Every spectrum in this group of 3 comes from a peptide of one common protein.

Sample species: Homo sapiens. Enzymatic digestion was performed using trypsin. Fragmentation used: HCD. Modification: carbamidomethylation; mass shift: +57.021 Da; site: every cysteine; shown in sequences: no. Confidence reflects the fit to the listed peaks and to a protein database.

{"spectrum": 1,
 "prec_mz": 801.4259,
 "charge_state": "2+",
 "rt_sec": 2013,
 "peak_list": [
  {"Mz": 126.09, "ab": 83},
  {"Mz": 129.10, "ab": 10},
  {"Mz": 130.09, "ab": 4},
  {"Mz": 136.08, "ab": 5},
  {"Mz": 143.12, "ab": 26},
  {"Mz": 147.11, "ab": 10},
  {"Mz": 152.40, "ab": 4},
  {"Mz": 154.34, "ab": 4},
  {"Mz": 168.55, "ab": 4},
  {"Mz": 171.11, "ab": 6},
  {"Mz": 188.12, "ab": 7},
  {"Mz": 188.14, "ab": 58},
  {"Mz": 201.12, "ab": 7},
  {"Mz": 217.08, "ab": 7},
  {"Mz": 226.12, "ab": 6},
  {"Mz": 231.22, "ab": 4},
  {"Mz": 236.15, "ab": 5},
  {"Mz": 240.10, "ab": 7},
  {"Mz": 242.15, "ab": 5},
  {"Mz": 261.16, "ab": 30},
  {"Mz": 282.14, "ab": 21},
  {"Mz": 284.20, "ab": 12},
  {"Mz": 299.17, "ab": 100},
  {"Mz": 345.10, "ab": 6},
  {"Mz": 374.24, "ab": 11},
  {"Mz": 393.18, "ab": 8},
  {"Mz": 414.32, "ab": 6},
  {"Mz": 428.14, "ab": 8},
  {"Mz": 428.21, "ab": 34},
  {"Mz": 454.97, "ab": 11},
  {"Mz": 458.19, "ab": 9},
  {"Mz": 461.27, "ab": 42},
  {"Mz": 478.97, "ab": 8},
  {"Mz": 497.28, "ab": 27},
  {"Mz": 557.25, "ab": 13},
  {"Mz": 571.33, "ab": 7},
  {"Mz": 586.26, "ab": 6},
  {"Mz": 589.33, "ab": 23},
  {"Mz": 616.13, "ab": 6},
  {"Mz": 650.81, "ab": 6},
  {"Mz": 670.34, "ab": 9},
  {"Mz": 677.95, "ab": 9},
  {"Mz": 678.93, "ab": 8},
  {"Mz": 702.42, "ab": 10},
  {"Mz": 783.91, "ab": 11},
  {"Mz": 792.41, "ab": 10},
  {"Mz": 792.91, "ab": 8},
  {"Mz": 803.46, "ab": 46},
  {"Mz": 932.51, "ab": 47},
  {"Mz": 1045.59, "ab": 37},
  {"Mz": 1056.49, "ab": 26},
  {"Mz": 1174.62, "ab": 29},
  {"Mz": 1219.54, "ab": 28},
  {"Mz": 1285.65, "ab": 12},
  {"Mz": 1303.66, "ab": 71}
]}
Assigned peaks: 129.10 y1-H2O, 130.09 y1-NH3, 143.12 a1, 147.11 y1, 171.11 b1, 201.12 internal-SI, 261.16 y2, 282.14 b2-NH3, 299.17 b2, 374.24 y3, 428.21 b3, 461.27 y4, 557.25 b4, 571.33 y5-H2O, 589.33 y5, 670.34 b5, 702.42 y6, 792.41 precursor-H2O++, 792.91 precursor-NH3++, 803.46 y7, 932.51 y8, 1045.59 y9, 1174.62 y10, 1285.65 y11-H2O, 1303.66 y11
Call: (+42.01)-KQEELETLQSINK
Match confidence: 85%
Other candidates: none of these (confidence 15%)

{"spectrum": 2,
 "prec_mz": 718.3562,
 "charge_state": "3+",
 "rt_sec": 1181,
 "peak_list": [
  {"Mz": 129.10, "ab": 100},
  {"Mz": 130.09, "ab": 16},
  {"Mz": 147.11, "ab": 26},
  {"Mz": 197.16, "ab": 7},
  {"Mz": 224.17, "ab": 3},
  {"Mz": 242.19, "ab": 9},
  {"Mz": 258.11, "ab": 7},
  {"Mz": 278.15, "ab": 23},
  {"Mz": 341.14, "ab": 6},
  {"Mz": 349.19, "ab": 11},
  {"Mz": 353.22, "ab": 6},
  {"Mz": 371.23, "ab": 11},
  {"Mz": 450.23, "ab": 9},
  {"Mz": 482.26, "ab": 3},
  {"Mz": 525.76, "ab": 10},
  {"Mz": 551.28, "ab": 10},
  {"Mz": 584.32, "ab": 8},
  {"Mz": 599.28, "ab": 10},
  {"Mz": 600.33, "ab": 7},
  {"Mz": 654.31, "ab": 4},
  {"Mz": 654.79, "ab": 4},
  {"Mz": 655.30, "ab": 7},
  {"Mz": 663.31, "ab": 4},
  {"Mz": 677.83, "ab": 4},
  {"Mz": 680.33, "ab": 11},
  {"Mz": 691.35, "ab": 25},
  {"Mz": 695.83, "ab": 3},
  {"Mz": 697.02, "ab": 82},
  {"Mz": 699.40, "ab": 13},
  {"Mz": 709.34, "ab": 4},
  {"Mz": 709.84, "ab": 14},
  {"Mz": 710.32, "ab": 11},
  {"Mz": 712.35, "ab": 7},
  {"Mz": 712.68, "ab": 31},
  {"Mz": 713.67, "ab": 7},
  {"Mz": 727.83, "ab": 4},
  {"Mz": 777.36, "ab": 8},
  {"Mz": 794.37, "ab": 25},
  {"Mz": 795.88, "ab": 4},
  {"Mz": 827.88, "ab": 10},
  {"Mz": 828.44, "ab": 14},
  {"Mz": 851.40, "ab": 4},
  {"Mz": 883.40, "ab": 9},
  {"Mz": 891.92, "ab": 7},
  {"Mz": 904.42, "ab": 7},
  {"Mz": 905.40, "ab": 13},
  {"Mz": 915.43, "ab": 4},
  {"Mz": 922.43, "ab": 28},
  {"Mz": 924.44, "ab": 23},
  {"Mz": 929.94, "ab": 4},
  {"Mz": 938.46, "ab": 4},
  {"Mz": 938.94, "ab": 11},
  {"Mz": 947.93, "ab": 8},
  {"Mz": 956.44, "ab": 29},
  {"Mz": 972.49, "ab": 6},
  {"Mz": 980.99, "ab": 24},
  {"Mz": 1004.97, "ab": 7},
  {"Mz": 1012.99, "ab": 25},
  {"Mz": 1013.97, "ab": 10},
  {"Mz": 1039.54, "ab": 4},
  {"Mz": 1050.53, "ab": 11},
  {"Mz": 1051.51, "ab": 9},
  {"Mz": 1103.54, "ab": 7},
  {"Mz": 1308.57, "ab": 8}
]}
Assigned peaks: 129.10 y1-H2O, 130.09 y1-NH3, 147.11 y1, 224.17 b2-H2O, 242.19 b2, 258.11 internal-EQ, 278.15 y2, 349.19 y3, 353.22 b3-H2O, 371.23 b3, 450.23 y4, 482.26 b4-NH3, 525.76 y9++, 551.28 y5, 599.28 y10++, 600.33 b5, 654.31 y11-H2O++, 654.79 y11-NH3++, 663.31 y11++, 680.33 y6, 695.83 y12-CH4SO++, 697.02 precursor-CH4SO+++, 699.40 b6, 712.35 precursor-H2O+++, 712.68 precursor-NH3+++, 727.83 y12++, 777.36 y13++, 794.37 y7, 827.88 y14++, 828.44 b7, 883.40 y15-NH3++, 891.92 y15++, 904.42 y8-H2O, 905.40 y8-NH3, 922.43 y8, 924.44 y16-CH4SO++, 929.94 b16-NH3++, 938.46 b16++, 947.93 y16-NH3++, 956.44 y16++, 980.99 y17-CH4SO++, 1012.99 y17++, 1039.54 b9-CH4SO, 1050.53 y9, 1103.54 b9, 1308.57 y11-NH3
Call: KLEQTVEQM(+15.99)KQNETTAMK
Match confidence: 99%
Other candidates: -

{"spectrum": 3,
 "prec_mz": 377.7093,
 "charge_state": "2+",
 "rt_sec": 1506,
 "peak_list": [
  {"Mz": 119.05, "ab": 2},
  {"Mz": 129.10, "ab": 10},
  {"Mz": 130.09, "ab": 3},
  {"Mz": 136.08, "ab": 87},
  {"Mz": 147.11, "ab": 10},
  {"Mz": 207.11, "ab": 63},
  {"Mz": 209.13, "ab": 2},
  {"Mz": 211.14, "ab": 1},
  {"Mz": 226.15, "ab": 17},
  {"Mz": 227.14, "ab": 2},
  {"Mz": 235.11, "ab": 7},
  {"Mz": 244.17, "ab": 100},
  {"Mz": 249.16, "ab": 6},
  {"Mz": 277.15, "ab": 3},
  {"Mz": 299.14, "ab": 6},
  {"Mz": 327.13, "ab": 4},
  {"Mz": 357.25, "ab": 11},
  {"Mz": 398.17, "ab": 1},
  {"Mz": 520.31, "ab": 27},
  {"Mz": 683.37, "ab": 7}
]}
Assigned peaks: 129.10 y1-H2O, 130.09 y1-NH3, 136.08 Y immonium, 147.11 y1, 207.11 a2, 211.14 internal-LP, 226.15 y2-H2O, 227.14 y2-NH3, 235.11 b2, 244.17 y2, 249.16 internal-YL-CO, 277.15 internal-YL, 299.14 internal-YY-CO, 327.13 internal-YY, 357.25 y3, 398.17 b3, 520.31 y4, 683.37 y5
Call: AYYLPK
Match confidence: 99%
Other candidates: -

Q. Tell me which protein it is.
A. Calcium-binding and coiled-coil domain-containing protein 2 (CALCOCO2, Q13137).

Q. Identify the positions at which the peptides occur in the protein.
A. AYYLPK (95-100), KQEELETLQSINK (180-192), KLEQTVEQMKQNETTAMK (281-298).

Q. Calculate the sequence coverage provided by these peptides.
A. They cover 8% of the protein, 37 of its 446 residues.